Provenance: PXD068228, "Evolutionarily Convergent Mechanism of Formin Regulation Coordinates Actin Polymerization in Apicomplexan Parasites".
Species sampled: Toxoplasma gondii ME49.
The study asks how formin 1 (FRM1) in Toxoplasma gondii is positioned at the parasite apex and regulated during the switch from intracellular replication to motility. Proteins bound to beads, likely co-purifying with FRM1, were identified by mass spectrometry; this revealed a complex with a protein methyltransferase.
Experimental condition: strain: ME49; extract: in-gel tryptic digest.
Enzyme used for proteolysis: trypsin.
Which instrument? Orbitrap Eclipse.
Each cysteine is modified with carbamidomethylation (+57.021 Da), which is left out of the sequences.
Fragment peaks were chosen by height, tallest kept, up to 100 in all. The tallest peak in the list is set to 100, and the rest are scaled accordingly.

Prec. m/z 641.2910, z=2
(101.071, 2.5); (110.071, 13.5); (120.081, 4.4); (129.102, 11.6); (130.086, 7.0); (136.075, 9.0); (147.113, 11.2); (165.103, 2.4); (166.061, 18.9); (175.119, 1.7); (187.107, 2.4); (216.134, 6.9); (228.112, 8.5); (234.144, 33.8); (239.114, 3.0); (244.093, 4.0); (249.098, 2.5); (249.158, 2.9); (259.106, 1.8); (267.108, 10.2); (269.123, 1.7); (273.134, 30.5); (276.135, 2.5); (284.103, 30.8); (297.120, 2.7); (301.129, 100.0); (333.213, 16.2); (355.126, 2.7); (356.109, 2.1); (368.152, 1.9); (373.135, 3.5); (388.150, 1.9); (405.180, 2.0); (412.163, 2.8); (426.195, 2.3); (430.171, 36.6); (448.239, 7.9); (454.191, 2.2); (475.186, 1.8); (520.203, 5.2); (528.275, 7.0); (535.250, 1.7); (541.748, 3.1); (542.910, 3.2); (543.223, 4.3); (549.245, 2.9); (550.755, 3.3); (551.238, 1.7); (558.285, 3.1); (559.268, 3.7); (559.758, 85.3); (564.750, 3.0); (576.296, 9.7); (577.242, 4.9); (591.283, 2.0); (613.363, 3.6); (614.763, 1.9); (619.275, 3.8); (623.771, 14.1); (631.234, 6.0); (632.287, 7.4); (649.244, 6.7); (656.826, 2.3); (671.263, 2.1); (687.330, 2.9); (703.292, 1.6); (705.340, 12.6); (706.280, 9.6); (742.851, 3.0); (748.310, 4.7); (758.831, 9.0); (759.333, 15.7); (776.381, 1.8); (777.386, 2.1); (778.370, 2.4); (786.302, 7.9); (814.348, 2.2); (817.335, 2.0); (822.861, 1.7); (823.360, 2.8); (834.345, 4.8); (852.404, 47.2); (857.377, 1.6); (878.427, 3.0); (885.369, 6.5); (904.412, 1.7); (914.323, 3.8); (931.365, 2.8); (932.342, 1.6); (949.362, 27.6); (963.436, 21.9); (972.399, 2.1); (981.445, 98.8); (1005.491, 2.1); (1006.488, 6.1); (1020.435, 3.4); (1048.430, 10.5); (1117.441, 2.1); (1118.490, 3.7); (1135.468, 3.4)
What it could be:
#1 YHEFEQDVSK | 99%
Modified residues: none
Precursor mass error: +0.1 ppm
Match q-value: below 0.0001
Protein: Eukaryotic translation initiation factor 3 subunit H (TGME49_251500, A0A125YRK5)
Protein positions: 407-416
Protein's organism: Toxoplasma gondii
Ion assignments:
  147.113 y1
  234.144 y2
  333.213 y3
  448.239 y4
  576.296 y5
  705.340 y6
  852.404 y7
  981.445 y8
  559.758 y9++
  301.129 b2
  430.171 b3
  577.242 b4
  706.280 b5
  834.345 b6
  949.362 b7
  475.186 b7++
  1048.430 b8
  1135.468 b9
  129.102 y1-H2O
  130.086 y1-NH3
  216.134 y2-H2O
  558.285 y5-H2O
  559.268 y5-NH3
  687.330 y6-H2O
  963.436 y8-H2O
  550.755 y9-H2O++
  412.163 b3-H2O
  932.342 b7-NH3
  273.134 a2
  549.245 a4
  1020.435 a8
  632.287 p-H2O++
  187.107 int VS
  239.114 int HE-CO
  244.093 int QD
  249.098 int HE-H2O
  267.108 int HE
  355.126 int EQD-H2O
  373.135 int EQD
  520.203 int FEQD
  101.071 imm(Q)
  110.071 imm(H)
  120.081 imm(F)
  136.075 imm(Y)